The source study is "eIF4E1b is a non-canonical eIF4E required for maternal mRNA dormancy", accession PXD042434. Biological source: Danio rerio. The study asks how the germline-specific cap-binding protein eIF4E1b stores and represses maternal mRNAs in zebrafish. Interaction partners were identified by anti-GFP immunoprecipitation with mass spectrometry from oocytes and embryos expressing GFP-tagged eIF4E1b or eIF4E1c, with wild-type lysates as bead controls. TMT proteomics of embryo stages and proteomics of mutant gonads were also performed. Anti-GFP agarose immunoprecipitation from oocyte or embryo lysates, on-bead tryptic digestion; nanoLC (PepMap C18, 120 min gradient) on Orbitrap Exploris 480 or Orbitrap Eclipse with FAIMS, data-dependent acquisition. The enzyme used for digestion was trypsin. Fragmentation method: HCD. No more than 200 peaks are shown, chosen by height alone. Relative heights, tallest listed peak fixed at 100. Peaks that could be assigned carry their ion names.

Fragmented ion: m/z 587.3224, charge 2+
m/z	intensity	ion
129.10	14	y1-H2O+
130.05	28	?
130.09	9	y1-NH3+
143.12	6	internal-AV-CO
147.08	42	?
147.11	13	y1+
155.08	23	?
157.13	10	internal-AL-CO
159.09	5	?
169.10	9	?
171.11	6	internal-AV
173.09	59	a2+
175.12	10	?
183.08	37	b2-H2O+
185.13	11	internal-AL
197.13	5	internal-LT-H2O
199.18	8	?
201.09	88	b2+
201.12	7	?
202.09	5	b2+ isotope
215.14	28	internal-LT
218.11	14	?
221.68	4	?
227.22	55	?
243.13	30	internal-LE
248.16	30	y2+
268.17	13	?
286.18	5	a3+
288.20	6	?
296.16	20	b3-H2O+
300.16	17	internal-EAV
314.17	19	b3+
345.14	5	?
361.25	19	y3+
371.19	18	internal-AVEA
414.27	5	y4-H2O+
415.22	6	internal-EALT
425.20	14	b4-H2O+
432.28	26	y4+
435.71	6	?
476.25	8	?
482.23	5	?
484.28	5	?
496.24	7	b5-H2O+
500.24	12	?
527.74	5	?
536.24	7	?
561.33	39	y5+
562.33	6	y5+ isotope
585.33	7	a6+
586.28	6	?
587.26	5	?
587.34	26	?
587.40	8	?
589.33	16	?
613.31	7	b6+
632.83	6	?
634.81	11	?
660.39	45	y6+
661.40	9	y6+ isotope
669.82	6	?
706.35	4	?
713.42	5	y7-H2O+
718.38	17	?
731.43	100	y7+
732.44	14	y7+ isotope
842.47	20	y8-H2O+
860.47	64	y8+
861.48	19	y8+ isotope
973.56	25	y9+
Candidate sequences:
1. EALEAVEALTK, 99%
Calculated mass: 1172.6289 Da; Backbone bonds with an ion: 9 of 10; Source protein: Cytoskeleton-associated protein 5 isoform X1 (ckap5, A0AC58IV72); Species: Danio rerio; Observed mass: 1172.630 Da